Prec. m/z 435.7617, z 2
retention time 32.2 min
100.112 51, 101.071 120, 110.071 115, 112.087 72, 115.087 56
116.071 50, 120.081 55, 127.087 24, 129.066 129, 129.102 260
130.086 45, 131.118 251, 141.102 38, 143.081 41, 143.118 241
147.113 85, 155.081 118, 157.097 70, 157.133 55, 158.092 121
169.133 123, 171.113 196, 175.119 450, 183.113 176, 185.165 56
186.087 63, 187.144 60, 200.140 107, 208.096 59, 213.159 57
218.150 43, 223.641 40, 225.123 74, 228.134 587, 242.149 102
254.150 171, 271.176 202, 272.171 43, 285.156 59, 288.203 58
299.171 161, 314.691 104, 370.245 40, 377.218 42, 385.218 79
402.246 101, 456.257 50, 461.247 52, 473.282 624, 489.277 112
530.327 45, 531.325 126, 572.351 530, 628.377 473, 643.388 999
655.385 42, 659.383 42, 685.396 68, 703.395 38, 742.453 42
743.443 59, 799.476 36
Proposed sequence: AGVAVANLR (confidence 0.99)
PTMs: none; Formula: C37H67N13O11; Error: +0.6 ppm; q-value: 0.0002; From protein: Chaperone protein ClpB 2 (clpB2, O34209); Species: Synechococcus elongatus; Neutral mass: 869.509 Da
Assignments:
ion	m/z
a2	101.071
imm. R-NH3	112.087
b2	129.066
internal GV-CO	129.102
internal VA-CO	143.118
internal GV	157.097
y1-NH3	158.092
internal VA	171.113
y1	175.119
internal AN	186.087
a3	200.140
b3	228.134
internal AVA	242.149
y2-NH3	271.176
internal VAN	285.156
y2	288.203
b4	299.171
y3-NH3	385.218
y3	402.246
y4-NH3	456.257
y4	473.282
y5	572.351
y6	643.388
y7	742.453
y8	799.476

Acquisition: Origin (species): Synechococcus elongatus PCC 7942 = FACHB-805. Sample conditions: strain: PCC 7942; material: isolated thylakoid membranes; genotype: wild type; medium: BG11; treatment: growth light (40 µmol photons m-2 s-1); time: 14 days. The peptides come from proteins digested with trypsin. The mass spectrometer used for acquisition was Q Exactive.